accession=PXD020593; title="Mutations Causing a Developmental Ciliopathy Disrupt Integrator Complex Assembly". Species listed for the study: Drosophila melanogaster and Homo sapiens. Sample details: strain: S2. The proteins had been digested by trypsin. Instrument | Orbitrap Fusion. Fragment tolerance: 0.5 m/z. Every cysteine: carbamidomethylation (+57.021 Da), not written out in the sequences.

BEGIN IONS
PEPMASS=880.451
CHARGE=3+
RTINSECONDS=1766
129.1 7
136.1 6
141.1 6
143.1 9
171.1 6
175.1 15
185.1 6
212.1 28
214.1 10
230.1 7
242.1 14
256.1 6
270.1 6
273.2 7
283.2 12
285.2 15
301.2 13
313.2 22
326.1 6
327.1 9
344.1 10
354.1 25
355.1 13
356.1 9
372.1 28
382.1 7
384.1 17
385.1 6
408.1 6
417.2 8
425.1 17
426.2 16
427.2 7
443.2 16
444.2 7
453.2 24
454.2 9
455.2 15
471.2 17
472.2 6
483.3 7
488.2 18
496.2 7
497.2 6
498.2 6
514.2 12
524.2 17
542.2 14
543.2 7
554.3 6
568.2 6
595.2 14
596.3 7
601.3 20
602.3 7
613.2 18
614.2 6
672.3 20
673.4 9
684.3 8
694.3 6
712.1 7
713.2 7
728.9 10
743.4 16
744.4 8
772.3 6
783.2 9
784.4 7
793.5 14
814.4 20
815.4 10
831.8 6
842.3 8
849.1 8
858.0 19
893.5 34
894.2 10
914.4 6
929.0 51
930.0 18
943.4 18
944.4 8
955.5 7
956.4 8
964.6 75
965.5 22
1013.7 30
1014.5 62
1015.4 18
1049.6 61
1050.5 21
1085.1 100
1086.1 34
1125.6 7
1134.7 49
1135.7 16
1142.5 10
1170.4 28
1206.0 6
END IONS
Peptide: GTAAAVAAVAAAEEEANQAEAAALANKR [99%]
Modified residues: none
Molecular formula: C109H183N35O41
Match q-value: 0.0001
Taxon: Drosophila melanogaster
Neutral mass: 2638.331 Da
Residues whose order the peaks leave open: G1-A3, E15-N17, N26-K27
Ions assigned:
m/z 175.1: y1 +R
m/z 417.2: y3 +NK
m/z 488.2: y4 +A
m/z 601.3: y5 +L
m/z 672.3: y6 +A
m/z 743.4: y7 +A
m/z 814.4: y8 +A
m/z 943.4: y9 +E
m/z 1014.5: y10 +A
m/z 1142.5: y11 +Q
m/z 728.9: y14 2+ +EAN
m/z 793.5: y15 2+ +E
m/z 858.0: y16 2+ +E
m/z 893.5: y17 2+ +A
m/z 929.0: y18 2+ +A
m/z 964.6: y19 2+ +A
m/z 1013.7: y20 2+ +V
m/z 1049.6: y21 2+ +A
m/z 1085.1: y22 2+ +A
m/z 1134.7: y23 2+ +V
m/z 230.1: b3 +GTA
m/z 372.1: b5 +AA
m/z 471.2: b6 +V
m/z 542.2: b7 +A
m/z 613.2: b8 +A
m/z 285.2: y2-H2O
m/z 955.5: y19-H2O 2+
m/z 141.1: b2-H2O
m/z 212.1: b3-H2O
m/z 283.2: b4-H2O
m/z 354.1: b5-H2O
m/z 453.2: b6-H2O
m/z 524.2: b7-H2O
m/z 595.2: b8-H2O
m/z 344.1: a5
m/z 443.2: a6
m/z 684.3: a9
m/z 301.2: b4 or y5 2+
m/z 849.1: b19 2+ or y16-H2O 2+
m/z 454.2: b6-H2O 13C
m/z 543.2: b7 13C
m/z 596.3: b8-H2O 13C
m/z 602.3: y5 13C
m/z 614.2: b8 13C
m/z 673.4: y6 13C
m/z 744.4: y7 13C
m/z 815.4: y8 13C
m/z 944.4: y9 13C
m/z 1015.4: y10 13C